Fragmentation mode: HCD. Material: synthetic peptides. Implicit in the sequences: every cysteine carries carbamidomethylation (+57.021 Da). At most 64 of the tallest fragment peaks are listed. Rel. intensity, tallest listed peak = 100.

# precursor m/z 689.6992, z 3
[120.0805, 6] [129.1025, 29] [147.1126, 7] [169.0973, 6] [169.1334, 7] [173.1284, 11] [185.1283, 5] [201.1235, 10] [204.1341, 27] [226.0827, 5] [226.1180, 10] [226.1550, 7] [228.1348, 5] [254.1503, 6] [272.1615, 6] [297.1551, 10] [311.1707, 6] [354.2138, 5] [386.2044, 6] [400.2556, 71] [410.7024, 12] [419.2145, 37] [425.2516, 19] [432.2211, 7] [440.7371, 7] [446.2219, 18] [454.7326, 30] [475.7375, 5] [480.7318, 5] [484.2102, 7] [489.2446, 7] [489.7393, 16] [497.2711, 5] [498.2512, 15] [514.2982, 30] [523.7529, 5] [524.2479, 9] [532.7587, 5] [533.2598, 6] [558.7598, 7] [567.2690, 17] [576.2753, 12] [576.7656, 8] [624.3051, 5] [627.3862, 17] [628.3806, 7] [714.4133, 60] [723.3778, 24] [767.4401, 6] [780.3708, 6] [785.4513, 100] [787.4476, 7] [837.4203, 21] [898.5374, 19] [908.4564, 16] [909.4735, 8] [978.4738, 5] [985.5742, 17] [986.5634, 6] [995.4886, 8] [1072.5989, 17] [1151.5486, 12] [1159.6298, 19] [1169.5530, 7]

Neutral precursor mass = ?
Using (m/z − 1.00728) × 3, the mass is 2066.076 Da.

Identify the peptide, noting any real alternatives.
1. KPQAPSNNASSSLASLNPVGK 99%

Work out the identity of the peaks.
129.1025 is y1-H2O | 147.1126 is y1 | 169.0973 is b3-NH3++ | 173.1284 is internal SL-CO | 185.1283 is internal LA | 201.1235 is internal SL | 204.1341 is y2 | 226.1180 is internal PQ | 226.1550 is b2 | 228.1348 is internal LN | 254.1503 is internal PVG | 272.1615 is internal SLA | 297.1551 is internal PQA | 311.1707 is internal NPV | 354.2138 is b3 | 386.2044 is internal ASLN | 400.2556 is y4 | 410.7024 is b8-NH3++ | 419.2145 is b8++ | 425.2516 is b4 | 446.2219 is b9-NH3++ | 454.7326 is b9++ | 489.2446 is b10-H2O++ | 489.7393 is b10-NH3++ | 497.2711 is y5-NH3 | 498.2512 is b10++ | 514.2982 is y5 | 532.7587 is b11-H2O++ | 533.2598 is b11-H2O++ isotope | 576.2753 is b12-H2O++ | 576.7656 is b12-NH3++ | 627.3862 is y6 | 714.4133 is y7 | 723.3778 is b7 | 767.4401 is y8-H2O | 785.4513 is y8 | 837.4203 is b8 | 898.5374 is y9 | 908.4564 is b9 | 985.5742 is y10 | 995.4886 is b10 | 1072.5989 is y11 | 1151.5486 is b12-H2O | 1159.6298 is y12 | 1169.5530 is b12